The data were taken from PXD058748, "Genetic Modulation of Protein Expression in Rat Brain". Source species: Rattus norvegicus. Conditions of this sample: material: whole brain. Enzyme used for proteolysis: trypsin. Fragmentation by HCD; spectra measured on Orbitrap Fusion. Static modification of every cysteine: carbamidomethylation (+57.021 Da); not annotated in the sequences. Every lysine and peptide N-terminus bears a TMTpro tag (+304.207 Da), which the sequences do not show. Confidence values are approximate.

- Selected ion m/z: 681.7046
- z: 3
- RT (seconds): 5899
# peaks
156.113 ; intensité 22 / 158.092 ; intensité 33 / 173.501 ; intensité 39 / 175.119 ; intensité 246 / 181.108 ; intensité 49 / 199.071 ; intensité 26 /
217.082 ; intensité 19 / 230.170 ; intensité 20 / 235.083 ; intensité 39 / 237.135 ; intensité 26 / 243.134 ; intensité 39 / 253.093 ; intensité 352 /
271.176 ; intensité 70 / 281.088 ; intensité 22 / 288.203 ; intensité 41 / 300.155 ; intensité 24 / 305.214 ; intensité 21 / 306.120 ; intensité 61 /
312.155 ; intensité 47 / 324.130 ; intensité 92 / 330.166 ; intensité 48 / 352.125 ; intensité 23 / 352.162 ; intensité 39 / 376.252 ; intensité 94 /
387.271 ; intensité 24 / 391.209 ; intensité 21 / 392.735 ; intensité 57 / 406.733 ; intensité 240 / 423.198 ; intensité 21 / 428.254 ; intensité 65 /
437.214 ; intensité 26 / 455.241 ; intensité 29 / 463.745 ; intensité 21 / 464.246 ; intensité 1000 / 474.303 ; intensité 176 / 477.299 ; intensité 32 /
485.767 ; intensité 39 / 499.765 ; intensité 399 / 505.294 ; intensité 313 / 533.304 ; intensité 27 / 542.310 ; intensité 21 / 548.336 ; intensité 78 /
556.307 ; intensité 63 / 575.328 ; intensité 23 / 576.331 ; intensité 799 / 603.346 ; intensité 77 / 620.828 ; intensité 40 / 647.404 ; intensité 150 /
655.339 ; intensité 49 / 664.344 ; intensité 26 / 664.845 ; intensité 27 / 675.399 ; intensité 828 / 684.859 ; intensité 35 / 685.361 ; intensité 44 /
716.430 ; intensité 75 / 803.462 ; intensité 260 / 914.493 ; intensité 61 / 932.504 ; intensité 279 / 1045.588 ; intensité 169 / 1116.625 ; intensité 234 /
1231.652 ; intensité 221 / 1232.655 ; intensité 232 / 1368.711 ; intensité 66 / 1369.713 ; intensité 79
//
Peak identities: 175.119: y_1 +R, 288.203: y_2 +L, 387.271: y_3 +V, 474.303: y_4 +S, 603.346: y_5 +E, 716.430: y_6 +L, 803.462: y_7 +S, 932.504: y_8 +E, 1045.588: y_9 +L, 1116.625: y_10 +A, 1231.652: y_11 +D, 1368.711: y_12 +H, 684.859: y_12^2+, 376.252: b_1 +A, 505.294: b_2 +E, 576.331: b_3 +A, 675.399: b_4 +V, 406.733: b_5^2+ +H, 464.246: b_6^2+ +D, 499.765: b_7^2+ +A, 556.307: b_8^2+ +L, 620.828: b_9^2+ +E, 664.344: b_10^2+ +S, 158.092: y_1-NH3, 271.176: y_2-NH3, 914.493: y_8-H2O, 455.241: b_6-H2O^2+, 655.339: b_10-H2O^2+, 477.299: a_2, 548.336: a_3, 647.404: a_4, 199.071: internal-ES-H2O, 217.082: internal-ES, 237.135: internal-VH, 243.134: internal-LE, 253.093: internal-HD, 300.155: internal-EAV, 312.155: internal-LES-H2O, 324.130: internal-HDA, 330.166: internal-LES, 352.162: internal-VHD, 423.198: internal-AVHD, 437.214: internal-EAVH, 305.214: intact tag, 664.845: b_10^2+ iso1, 685.361: y_12^2+ iso1, 1232.655: y_11 iso1, 1369.713: y_12 iso1
Rank 1: AEAVHDALESLESVLR
Estimated confidence: 99%
Next best: nothing close
Elemental formula: C82[13C]7H148N22[15N]2O30
Calculated monoisotopic mass: 2042.0969 Da
Intensity explained: 93%
Bonds covered: 15 of 15
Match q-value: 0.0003
Organism: Rattus norvegicus